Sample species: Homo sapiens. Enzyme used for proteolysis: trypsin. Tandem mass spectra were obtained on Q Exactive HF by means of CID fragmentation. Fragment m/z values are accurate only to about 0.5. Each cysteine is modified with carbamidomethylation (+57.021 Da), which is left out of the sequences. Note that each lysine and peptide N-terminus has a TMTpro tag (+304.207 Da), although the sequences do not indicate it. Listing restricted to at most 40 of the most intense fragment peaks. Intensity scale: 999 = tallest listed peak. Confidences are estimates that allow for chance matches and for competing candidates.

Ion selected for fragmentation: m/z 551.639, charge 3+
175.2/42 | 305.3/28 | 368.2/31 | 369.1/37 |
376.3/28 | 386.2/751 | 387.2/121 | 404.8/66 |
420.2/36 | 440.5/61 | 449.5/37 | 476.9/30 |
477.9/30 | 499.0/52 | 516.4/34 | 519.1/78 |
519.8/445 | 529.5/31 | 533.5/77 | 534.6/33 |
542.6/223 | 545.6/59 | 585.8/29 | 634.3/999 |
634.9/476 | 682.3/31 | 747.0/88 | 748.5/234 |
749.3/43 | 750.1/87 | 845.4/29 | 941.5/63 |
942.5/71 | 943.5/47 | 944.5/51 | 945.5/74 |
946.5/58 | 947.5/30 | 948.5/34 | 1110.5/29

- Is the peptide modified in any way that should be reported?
  No, none.

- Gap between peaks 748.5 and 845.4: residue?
  The residue mass of proline (P) is 97.1, which matches the gap of 96.9.

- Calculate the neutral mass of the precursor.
  Taking the proton mass 1.00728 off the m/z and then multiplying by 3 gives 1651.895 Da.

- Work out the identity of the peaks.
  175.2 y1 +R, 386.2 y3 +PN, 748.5 y6 +CSD, 845.4 y7 +P, 376.3 b1 +A, 404.8 b2++ +K, 533.5 b4++ +PC, 634.3 b6++ +SD, 368.2 y3-H2O, 369.1 y3-NH3, 387.2 y3 M+1

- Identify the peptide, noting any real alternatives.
  AKPCSDPNR [99%]

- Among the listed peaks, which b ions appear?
  b1, b2, b4 and b6.

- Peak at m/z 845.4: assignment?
  m/z 845.4 is identified as y7, representing the last 7 residues (PCSDPNR), charge 1+.